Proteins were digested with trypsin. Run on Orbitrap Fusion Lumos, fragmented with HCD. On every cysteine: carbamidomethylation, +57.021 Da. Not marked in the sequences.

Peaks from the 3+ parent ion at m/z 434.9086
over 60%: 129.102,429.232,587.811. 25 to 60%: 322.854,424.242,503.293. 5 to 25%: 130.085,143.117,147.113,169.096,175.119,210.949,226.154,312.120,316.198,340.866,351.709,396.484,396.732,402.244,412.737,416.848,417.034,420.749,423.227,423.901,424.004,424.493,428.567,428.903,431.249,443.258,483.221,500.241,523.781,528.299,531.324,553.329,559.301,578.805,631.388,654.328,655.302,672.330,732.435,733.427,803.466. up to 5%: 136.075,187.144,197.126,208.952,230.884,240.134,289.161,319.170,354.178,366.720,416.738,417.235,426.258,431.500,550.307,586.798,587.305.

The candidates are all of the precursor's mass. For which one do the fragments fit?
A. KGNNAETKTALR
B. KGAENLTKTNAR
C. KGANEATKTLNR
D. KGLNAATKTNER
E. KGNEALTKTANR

Answer: C
Matched b and y ion counts: 3 for A, 7 for B, 14 for C, 4 for D and 7 for E.

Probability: 0.99
Matched peaks: 169.096 (b2-NH3), 175.119 (y1), 240.134 (b3-NH3), 289.161 (y2), 316.198 (y5²⁺), 354.178 (b4-NH3), 366.720 (y6²⁺), 402.244 (y3), 428.903 (prec-H2O³⁺), 429.232 (prec-NH3³⁺), 483.221 (b5-NH3), 500.241 (b5), 503.293 (y4), 523.781 (y9²⁺), 559.301 (y10²⁺), 578.805 (y11-H2O²⁺), 587.811 (y11²⁺), 631.388 (y5), 655.302 (b7-NH3), 672.330 (b7), 732.435 (y6), 803.466 (y7)